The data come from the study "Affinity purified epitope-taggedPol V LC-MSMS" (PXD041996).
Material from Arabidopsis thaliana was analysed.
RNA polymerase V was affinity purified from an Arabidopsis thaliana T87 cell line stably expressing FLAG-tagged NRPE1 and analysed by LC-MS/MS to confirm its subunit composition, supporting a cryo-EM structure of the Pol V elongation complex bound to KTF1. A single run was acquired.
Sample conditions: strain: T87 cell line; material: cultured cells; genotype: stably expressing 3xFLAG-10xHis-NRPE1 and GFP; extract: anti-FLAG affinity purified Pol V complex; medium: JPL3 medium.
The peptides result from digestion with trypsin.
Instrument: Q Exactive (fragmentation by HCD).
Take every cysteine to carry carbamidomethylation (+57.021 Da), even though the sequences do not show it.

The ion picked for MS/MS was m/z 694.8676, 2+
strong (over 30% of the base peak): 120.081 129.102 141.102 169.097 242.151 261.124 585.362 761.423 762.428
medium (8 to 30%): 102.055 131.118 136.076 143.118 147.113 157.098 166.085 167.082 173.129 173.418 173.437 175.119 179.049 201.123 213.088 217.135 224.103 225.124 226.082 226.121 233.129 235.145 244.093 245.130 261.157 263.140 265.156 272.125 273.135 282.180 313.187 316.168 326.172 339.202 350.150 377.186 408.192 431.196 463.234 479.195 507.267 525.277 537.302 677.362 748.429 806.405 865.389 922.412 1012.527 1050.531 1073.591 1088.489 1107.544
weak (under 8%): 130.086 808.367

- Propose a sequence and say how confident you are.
  - PAIGPFETLAMNK, probability 0.99

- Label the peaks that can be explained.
  147.113 -> y(1), 261.157 -> y(2), 463.234 -> y(4), 677.362 -> y(6), 806.405 -> y(7), 1050.531 -> y(9), 1107.544 -> y(10), 169.097 -> b(2), 282.180 -> b(3), 339.202 -> b(4), 129.102 -> y(1)-18, 130.086 -> y(1)-17, 141.102 -> a(2), 242.151 -> internal-AIG, 316.168 -> internal-LAM, 431.196 -> internal-GPFE, 102.055 -> imm. E, 120.081 -> imm. F

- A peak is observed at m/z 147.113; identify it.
  Ion: y(1). m/z: 147.113. Corresponds to the last residue (K), charge 1+.

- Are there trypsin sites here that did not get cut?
  Missed sites: 0.

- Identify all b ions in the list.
  b2, b3 and b4.